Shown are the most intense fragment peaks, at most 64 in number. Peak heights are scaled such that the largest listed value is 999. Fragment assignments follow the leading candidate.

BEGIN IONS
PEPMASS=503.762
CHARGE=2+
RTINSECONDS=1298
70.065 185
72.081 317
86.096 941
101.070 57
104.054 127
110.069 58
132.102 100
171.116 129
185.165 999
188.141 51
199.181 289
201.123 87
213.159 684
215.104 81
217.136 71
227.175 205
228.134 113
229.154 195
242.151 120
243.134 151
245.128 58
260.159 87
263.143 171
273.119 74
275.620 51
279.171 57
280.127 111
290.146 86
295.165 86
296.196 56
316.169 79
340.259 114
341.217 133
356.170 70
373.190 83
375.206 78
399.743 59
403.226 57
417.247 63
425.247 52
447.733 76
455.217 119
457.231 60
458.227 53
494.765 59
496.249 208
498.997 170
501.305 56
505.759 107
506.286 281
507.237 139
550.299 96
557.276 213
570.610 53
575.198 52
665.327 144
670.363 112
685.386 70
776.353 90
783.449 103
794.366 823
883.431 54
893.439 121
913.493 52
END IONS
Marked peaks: 290.15: y2+ +DR; 403.23: y3+ +I; 550.30: y4+ +F; 665.33: y5+ +D; 794.37: y6+ +E; 893.44: y7+ +V; 213.16: b2+ +LV; 457.23: b4+ +ED; 273.12: y2-NH3+; 776.35: y6-H2O+; 185.17: a2+; 494.77: p-H2O++; 72.08: imm V; 86.10: imm L/I
Candidates:
* LVEDFIDR (confidence 99%)
Modifications: none; Elemental formula: C45H71N11O15; Explained intensity: 46%; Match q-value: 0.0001; From protein: Membrane protein (MEALZ_0243, G4SW22)

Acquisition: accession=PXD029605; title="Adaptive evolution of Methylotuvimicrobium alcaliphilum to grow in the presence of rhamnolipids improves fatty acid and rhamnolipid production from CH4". Sample from Methylotuvimicrobium alcaliphilum 20Z. The sample: material: cells; medium: Pi medium with methane. The digestion used trypsin. Mass spectrometer used: 6550 iFunnel Q-TOF LC/MS.